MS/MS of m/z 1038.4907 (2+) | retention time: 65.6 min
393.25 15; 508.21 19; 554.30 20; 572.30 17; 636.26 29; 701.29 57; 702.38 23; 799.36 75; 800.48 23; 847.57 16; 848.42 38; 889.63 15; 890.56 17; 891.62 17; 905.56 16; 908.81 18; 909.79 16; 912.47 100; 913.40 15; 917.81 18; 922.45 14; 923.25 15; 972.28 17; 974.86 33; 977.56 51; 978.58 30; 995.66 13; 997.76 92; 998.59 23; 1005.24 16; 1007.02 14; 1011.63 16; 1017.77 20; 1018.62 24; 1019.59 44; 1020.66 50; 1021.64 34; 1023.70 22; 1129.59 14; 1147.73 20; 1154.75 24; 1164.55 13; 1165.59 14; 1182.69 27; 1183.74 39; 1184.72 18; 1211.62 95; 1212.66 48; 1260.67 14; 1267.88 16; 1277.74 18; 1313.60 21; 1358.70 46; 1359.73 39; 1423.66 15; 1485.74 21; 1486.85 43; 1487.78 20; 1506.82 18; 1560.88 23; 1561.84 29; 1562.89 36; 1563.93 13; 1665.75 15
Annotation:
393.25: y3
508.21: y4
554.30: b5-17
636.26: y5
701.29: b6-17
702.38: b6-17 M+1
799.36: y6
800.48: y6 M+1
847.57: b7-18
848.42: b7-17
912.47: y7
913.40: y7 M+1
922.45: b8
974.86: y16^2
1018.62: b9-17
1164.55: b10
1211.62: y10
1212.66: y10 M+1
1260.67: b11-17
1277.74: b11
1358.70: y11
1359.73: y11 M+1
1423.66: b12-17
1665.75: b14-18
Rank 1: QIQSNFFGLELYQDAM[Oxidation]R (confidence 0.99)
Mods: oxidation on M16
Precursor mass error: -5.5 ppm
Share of listed intensity explained: 45%
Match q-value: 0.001
From protein: Large ribosomal subunit protein mL46 (Tb07.26A24.460, Q57X87)
Protein positions: 109-125
Measured neutral mass: 2074.967 Da

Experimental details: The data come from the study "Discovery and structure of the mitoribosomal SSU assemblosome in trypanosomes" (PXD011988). The material is from Trypanosoma brucei brucei TREU927. Sample details: strain: TREU927; material: affinity-purified mitoribosomal small subunit assembly intermediate. The enzyme used for digestion was trypsin. Measured on LTQ Orbitrap Elite. Fragments were measured at unit resolution, so match them within 0.5 m/z.